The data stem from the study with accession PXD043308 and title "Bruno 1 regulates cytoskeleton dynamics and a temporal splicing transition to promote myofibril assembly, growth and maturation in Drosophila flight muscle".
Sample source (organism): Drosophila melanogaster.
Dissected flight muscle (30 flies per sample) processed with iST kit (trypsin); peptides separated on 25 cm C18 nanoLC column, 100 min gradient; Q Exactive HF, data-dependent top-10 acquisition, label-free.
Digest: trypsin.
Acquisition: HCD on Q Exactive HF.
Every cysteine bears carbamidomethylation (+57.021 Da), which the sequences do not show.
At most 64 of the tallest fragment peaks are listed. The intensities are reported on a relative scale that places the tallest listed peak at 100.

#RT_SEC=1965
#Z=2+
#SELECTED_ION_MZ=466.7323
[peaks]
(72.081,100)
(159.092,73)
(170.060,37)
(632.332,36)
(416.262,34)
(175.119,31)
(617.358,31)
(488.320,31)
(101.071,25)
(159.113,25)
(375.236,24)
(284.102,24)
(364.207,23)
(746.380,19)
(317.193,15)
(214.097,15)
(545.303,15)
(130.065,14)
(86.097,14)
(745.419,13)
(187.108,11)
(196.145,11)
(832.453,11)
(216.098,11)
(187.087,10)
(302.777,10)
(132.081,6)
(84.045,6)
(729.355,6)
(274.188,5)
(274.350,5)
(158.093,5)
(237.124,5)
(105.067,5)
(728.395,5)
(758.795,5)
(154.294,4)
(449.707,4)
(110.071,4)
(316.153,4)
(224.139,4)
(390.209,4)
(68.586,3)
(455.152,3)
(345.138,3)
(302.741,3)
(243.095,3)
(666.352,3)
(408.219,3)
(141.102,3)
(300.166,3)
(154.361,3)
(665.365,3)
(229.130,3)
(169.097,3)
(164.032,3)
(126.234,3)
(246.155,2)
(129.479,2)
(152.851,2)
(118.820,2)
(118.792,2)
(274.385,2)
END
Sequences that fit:
- WNSEVAAR: 0.99
Molecular formula: C40H61N13O13
Theoretical neutral mass: 931.4512 Da
Share of listed intensity explained: 47%
Cleavages seen: 7 of 7
Protein: Paramyosin, long form (Prm, P35415)
Protein's organism: Drosophila melanogaster
Neutral mass: 931.450 Da
Residues the ladder does not order: none
Annotated peaks:
y(1): 175.119
y(2): 246.155
y(3): 317.193
y(4): 416.262
y(5): 545.303
y(6): 632.332
y(7): 746.380
y(1)-NH3: 158.093
y(2)-NH3: 229.130
y(3)-NH3: 300.166
y(7)-NH3: 729.355
b(2)-NH3: 284.102
imm V: 72.081
imm E-H2O: 84.045
imm W: 159.092
Probable co-eluting peptide: VSQELTVR (2+), giving b(2) 187.108, y(2) 274.188, y(3) 375.236, y(4) 488.320, y(5) 617.358, y(6) 745.419, y(7) 832.453